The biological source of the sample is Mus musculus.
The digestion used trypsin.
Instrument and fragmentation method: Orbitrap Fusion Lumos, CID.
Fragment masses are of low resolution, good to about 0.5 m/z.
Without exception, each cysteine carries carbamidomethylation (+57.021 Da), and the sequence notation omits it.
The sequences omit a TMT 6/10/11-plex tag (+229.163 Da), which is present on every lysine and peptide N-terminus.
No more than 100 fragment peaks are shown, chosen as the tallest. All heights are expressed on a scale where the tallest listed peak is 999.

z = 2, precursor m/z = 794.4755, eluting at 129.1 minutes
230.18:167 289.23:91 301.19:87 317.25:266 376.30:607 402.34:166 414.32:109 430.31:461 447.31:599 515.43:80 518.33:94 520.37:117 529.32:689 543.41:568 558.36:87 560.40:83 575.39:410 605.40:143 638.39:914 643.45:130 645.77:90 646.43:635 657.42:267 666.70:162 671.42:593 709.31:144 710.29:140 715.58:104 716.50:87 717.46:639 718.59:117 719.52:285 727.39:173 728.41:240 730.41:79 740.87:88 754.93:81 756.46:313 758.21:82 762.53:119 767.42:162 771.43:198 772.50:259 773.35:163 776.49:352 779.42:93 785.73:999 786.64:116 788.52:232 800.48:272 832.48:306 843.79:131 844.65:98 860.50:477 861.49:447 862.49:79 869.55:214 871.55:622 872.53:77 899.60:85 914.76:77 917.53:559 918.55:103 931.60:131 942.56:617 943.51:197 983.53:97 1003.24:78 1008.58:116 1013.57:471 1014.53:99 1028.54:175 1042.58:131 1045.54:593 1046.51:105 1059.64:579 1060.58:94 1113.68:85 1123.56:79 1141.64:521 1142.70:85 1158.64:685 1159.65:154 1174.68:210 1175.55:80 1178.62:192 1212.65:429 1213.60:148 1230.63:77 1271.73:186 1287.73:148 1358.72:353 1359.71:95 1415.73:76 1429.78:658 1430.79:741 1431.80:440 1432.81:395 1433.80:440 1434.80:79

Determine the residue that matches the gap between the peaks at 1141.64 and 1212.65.
That is a gap of 71.01, so it matches alanine (A) (residue mass 71.04).

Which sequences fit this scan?
SILQEAAAQAK [near certain]

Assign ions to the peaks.
p-H2O^2+ (785.73), y9 (1158.64), y5 (717.46), y4 (646.43), b6 (871.55), b7 (942.56), y1 (376.30), y2 (447.31), y8 (1045.54), b4 (671.42), b3 (543.41), y7 (917.53), b9 (1141.64), b8 (1013.57), b2 (430.31), b10 (1212.65), y3 (575.39), b5 (800.48), b1 (317.25), a5 (772.50), y6 (788.52), y6-NH3 (771.43), b7 isotope (943.51), y10 (1271.73), y8-NH3 (1028.54), a2 (402.34), y9 isotope (1159.65), b10 isotope (1213.60), a4 (643.45), y5 isotope (718.59), y8 isotope (1046.51), y7 isotope (918.55), b8 isotope (1014.53), a1 (289.23), y3-NH3 (558.36), a9 (1113.68), b9 isotope (1142.70), a3 (515.43), b9-H2O (1123.56), b6 isotope (872.53)